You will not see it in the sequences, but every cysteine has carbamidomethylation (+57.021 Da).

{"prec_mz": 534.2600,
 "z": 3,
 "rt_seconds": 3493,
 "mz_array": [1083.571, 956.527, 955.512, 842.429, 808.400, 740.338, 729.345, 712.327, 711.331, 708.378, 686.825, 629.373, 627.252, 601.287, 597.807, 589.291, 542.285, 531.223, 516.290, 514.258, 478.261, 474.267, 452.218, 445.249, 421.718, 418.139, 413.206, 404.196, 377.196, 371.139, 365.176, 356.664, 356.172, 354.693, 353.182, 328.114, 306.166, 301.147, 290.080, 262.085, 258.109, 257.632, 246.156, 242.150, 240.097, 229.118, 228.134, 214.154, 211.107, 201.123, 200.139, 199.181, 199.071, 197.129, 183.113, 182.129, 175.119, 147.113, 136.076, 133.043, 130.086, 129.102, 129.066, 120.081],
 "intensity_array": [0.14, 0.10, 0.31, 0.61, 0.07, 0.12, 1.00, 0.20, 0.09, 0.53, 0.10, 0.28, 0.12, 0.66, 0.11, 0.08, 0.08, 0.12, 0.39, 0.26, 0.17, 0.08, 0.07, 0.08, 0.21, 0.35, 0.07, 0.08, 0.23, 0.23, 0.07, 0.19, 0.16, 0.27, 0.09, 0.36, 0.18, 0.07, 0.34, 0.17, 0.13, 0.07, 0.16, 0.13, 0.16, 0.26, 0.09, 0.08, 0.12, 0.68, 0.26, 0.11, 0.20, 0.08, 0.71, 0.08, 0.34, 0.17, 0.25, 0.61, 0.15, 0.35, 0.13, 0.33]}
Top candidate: QVCEQLIQSHMAR isolated at M+1
Match confidence: fairly high, 90%
Chemical formula: C65H110N22O21S2
Explained intensity: 56%
Cleavages seen: 10 of 12
Species: Homo sapiens
Order taken from the database: Q1-V2, C3-E4
Interpreted peaks: imm. C(cam) = 133.04 | y1 = 175.12 | a2 = 200.14 | b2-NH3 = 211.11 | internal QL-CO = 214.15 | b2 = 228.13 | internal EQ-H2O = 240.10 | internal QL = 242.15 | y2 = 246.16 | y4++ = 257.63 | internal EQ = 258.11 | internal CE-CO = 262.09 | internal CE = 290.08 | y5++ = 301.15 | y6-H2O++ = 356.17 | y6-NH3++ = 356.66 | y6++ = 365.18 | b3-NH3 = 371.14 | y3 = 377.20 | y7-NH3++ = 413.21 | internal CEQ = 418.14 | y7++ = 421.72 | y8++ = 478.26 | y4 = 514.26 | internal CEQL = 531.22 | y9++ = 542.29 | y10-H2O++ = 597.81 | y5 = 601.29 | b5-H2O = 627.25 | y11++ = 686.83 | y6-H2O = 711.33 | y6 = 729.35 | b6-H2O = 740.34 | y7 = 842.43 | y8 = 955.51 | y9 = 1083.57

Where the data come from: The sample was prepared from Homo sapiens. Experimental condition: material: saphenous vein tissue; clinical group: normal saphenous vein; extract: 4 M guanidine hydrochloride extract. The sample was digested using trypsin. Fragmentation technique: HCD.